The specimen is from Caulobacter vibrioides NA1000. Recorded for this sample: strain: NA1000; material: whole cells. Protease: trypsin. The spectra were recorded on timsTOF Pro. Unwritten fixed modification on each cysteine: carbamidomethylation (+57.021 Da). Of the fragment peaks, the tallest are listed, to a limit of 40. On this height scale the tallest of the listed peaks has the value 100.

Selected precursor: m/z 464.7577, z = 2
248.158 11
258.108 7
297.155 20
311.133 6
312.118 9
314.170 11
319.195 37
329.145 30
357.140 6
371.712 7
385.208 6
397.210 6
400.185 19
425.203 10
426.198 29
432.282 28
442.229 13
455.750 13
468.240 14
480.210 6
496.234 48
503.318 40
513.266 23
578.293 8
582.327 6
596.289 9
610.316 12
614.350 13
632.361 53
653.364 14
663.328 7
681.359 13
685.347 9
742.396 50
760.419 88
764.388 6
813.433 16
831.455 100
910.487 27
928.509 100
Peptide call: PAQEALATK 99%
Mods: none; Calculated mass: 927.5025 Da; Mass error: -1.8 ppm; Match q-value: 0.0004; Source protein: Acetylornithine aminotransferase 1 (argD1, Q9AAL3); Observed mass: 927.501 Da; Termini: one end was not made by the enzyme; Order not fixed by the main ion series: T8-K9
Assigned peaks: 248.158 [y2+]; 258.108 [internal-QE]; 297.155 [b3+]; 311.133 [internal-AQE-H2O]; 314.170 [internal-EAL]; 319.195 [y3+]; 329.145 [internal-AQE]; 371.712 [y7-H2O++]; 385.208 [internal-EALA]; 400.185 [internal-AQEA]; 426.198 [b4+]; 432.282 [y4+]; 442.229 [internal-QEAL]; 455.750 [p-H2O++]; 480.210 [b5-NH3+]; 503.318 [y5+]; 582.327 [a6+]; 610.316 [b6+]; 614.350 [y6-H2O+]; 632.361 [y6+]; 653.364 [a7+]; 681.359 [b7+]; 760.419 [y7+]; 764.388 [b8-H2O+]; 831.455 [y8+]; 928.509 [p+]